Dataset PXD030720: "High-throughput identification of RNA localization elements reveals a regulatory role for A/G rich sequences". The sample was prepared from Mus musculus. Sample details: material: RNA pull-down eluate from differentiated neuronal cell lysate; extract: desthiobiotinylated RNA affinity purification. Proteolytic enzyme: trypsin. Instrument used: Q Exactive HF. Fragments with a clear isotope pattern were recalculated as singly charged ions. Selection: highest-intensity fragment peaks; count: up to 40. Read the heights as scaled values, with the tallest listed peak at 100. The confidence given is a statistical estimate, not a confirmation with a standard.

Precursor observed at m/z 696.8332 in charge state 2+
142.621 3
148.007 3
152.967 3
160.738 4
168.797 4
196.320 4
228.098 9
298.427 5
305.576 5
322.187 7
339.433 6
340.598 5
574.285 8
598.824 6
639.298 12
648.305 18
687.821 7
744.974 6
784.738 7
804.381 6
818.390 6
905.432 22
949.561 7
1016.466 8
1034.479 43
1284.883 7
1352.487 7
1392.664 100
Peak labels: 804.381 (y6), 905.432 (y7 +T), 1034.479 (y8 +E), 574.285 (y9 2+ +I), 1016.466 (y8-H2O), 228.098 (b3-H2O), 687.821 (precursor-H2O 2+), 1392.664 (precursor)
Candidates, best first:
- GSTIETEQKEDR | 90%
Elemental formula: C55H93N17O25
Theoretical neutral mass: 1391.6529 Da
Mass error: -0.7 ppm
Source protein: Protein enabled homolog (Enah, Q03173)
Protein positions: 694-705
Species: Mus musculus
Measured neutral mass: 1391.652 Da